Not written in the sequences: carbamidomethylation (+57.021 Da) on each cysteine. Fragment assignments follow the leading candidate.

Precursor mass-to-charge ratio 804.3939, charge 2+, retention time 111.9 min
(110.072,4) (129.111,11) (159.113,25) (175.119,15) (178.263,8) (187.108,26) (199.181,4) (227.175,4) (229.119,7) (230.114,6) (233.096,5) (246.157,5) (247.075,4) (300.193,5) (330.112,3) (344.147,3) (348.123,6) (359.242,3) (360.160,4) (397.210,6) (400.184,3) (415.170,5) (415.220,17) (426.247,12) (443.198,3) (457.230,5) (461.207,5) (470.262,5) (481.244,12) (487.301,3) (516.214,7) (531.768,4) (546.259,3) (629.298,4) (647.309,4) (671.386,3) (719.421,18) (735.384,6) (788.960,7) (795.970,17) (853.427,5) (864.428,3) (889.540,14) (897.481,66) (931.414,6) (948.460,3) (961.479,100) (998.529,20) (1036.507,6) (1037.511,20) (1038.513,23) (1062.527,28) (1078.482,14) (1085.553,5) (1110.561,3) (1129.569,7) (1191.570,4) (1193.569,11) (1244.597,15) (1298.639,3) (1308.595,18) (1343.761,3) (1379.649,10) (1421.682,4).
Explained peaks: 159.113 [a2], 175.119 [y1], 187.108 [b2], 229.119 [ID internal], 233.096 [MT internal], 246.157 [y2], 247.075 [DM internal], 300.193 [b3], 330.112 [DMT-H2O internal], 348.123 [DMT internal], 359.242 [y3], 360.160 [IDM internal], 397.210 [b4-H2O], 415.220 [b4], 461.207 [IDMT internal], 481.244 [y9++], 487.301 [y5], 531.768 [y10++], 546.259 [b5], 629.298 [b6-H2O], 647.309 [b6], 671.386 [y7-CH4SO], 735.384 [y7], 864.428 [y8], 897.481 [y9-CH4SO], 961.479 [y9], 998.529 [y10-CH4SO], 1062.527 [y10], 1129.569 [y11-CH4SO], 1193.569 [y11], 1244.597 [y12-CH4SO], 1298.639 [b13-CH4SO], 1308.595 [y12], 1421.682 [y13]
Rank 1: SVIDMTPETM[Oxidation]GALAR - 0.99
Formula: C66H114N18O24S2
Mass error: +2.3 ppm
Cleavages seen: 11 of 14
Species: Rhizobium etli
Observed mass: 1606.773 Da

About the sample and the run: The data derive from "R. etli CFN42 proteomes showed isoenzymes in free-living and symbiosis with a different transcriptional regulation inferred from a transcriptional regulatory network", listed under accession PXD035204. The sample was obtained from Rhizobium etli CFN 42. The enzyme used for digestion was trypsin. Spectra from LTQ, fragmentation method HCD.